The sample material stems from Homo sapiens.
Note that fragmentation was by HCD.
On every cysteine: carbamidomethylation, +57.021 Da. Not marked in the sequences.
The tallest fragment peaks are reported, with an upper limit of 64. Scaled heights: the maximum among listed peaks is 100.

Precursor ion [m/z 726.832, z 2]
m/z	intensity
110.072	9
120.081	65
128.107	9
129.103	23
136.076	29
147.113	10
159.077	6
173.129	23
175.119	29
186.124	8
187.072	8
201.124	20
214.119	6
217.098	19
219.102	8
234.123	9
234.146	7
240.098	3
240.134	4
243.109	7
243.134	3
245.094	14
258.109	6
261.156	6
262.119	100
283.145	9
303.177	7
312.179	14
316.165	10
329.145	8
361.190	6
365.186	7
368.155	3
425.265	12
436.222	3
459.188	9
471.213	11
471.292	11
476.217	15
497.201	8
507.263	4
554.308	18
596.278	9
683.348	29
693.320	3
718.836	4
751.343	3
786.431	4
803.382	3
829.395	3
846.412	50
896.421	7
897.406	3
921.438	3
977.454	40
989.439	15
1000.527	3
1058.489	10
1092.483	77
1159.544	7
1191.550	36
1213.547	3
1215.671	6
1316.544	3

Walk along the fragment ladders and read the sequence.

The 2+ precursor at m/z 726.832 corresponds to a neutral mass of 1451.649 Da.

y fragments, read from the C-terminus, starting with one water and one proton (19.018):
y1 175.119: +156.101 = R
y2 312.179: +137.060 = H
y3 425.265: +113.086 = L/I
y4 554.308: +129.043 = E
y5 683.348: +129.040 = E
y6 846.412: +163.064 = Y
y7 977.454: +131.042 = M
y8 1092.483: +115.029 = D
y9 1191.550: +99.067 = V
Step from the last y ion to MH+: 261.11 = a gap (could be F + N, in either order)

The b series goes from the N-terminus, and its starting value is a proton (1.007):
b2 262.119: +261.112 = a gap (could be F + N, in either order)
b3 361.190: +99.071 = V
b4 476.217: +115.027 = D

That gives <gap 261.112>VDMYEELHR; these steps do not settle the rest. Leu and Ile weigh the same, so both are written L.

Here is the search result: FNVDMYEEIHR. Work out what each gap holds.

- FN: calculated 261.111, observed 261.112
Its calculated mass is 1451.650 Da, and the precursor gives 1451.649.

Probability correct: 0.99
Ion assignments:
110.07: immonium H
120.08: immonium F
136.08: immonium Y
175.12: y1
186.12: internal NV-CO
214.12: internal NV
234.12: a2
243.13: internal EI
245.09: b2-NH3
262.12: b2
312.18: y2
329.15: internal NVD
361.19: b3
425.27: y3
459.19: b4-NH3
476.22: b4
554.31: y4
596.28: y9(2+)
683.35: y5
846.41: y6
977.45: y7
1092.48: y8
1191.55: y9